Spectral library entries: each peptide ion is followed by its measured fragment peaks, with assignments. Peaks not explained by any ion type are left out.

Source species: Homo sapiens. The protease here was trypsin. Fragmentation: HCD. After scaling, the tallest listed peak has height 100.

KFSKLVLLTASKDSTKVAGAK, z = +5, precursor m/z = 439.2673
120.082 8.12 immonium F
129.103 100.00 y1-H2O
130.087 17.91 y1-NH3
147.113 20.76 y1
218.151 7.58 y2
259.144 4.68 b2-NH3
275.173 21.18 y3
294.182 6.03 b5-NH3++
326.245 6.18 internal LVL
343.716 5.84 b6-NH3++
346.209 57.28 y4
363.203 6.32 b3
381.229 11.12 y8++
445.278 21.37 y5
476.287 8.48 internal FSKL
491.299 8.95 b4
502.792 8.12 y10++
546.307 18.33 y11++
581.826 13.62 y12++
604.379 5.04 b5
623.843 5.91 y13-NH3++
632.349 24.19 y13++
632.853 24.61 y13++ M+1
688.891 11.65 y14++
689.394 14.15 y14++ M+1
761.455 6.23 y8
876.477 13.79 y9
Assignment confidence: 99%

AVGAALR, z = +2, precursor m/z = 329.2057
143.118 45.43 a2
158.093 1.46 y1-NH3
171.113 11.78 b2
175.119 6.66 y1
200.104 3.73 internal GAA
228.135 1.98 b3
271.177 2.91 y2-NH3
288.203 1.07 y2
293.688 1.21 y6++
313.187 1.20 internal GAAL
342.214 1.55 y3-NH3
359.241 4.26 y3
430.278 3.91 y4
470.274 2.62 y5-NH3
487.300 100.00 y5
586.369 2.09 y6
Assignment confidence: 99%

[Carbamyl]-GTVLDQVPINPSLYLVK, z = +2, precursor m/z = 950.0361
147.113 4.47 y1
184.072 3.93 b2-H2O
185.091 3.37 internal PS
202.082 6.18 b2
211.144 4.01 internal PI
212.103 3.30 internal NP
228.133 5.10 internal QV
273.156 4.07 a3
283.140 27.34 b3-H2O
301.150 46.75 b3
325.186 5.04 internal QVP
328.187 3.36 internal VLD
357.177 9.27 internal LDQ
414.235 26.37 b4
456.245 3.95 internal VLDQ
511.252 4.50 b5-H2O
522.330 3.11 y4
529.264 9.48 b5
622.355 3.29 internal PINPSL
657.319 3.83 b6
756.383 8.89 b7
819.495 16.17 y7
933.548 4.16 y8
1143.677 100.00 y10
1242.748 11.10 y11
1370.784 4.32 y12
1485.817 11.53 y13
Assignment confidence: 99%